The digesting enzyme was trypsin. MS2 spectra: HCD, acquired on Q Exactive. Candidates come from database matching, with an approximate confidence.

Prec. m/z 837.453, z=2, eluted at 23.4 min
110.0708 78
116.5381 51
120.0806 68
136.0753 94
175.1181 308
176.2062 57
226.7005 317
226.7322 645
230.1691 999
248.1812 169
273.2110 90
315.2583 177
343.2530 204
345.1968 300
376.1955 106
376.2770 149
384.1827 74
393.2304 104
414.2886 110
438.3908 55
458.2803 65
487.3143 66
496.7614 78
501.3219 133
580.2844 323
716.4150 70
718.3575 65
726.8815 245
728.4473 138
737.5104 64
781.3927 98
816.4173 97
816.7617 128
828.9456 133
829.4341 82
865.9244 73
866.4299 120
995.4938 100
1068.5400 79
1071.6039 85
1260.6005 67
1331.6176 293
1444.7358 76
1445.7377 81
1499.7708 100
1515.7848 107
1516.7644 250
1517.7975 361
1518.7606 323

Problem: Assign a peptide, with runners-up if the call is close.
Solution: [+229.1629]-LASINVENVESNR [very strong]

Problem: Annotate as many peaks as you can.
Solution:
y1 175.1181
tag ion 230.1691
a1 315.2583
b1 343.2530
y3 376.1955
b2 414.2886
b3 501.3219
y6 718.3575
b5 728.4473
precursor-NH3 2+ 828.9456
precursor-NH3 2+ M+1 829.4341
y11 1260.6005
y12 1331.6176
b12 1499.7708

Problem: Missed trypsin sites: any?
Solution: It has none.

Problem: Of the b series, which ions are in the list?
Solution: b1, b2, b3, b5 and b12.

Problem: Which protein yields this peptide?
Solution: Fructose-bisphosphate aldolase 6, cytosolic (FBA6, Q9SJQ9), residues 40 to 52.

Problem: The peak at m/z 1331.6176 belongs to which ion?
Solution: What appears at m/z 1331.6176 is y12, namely the last 12 residues (ASINVENVESNR), charge 1+.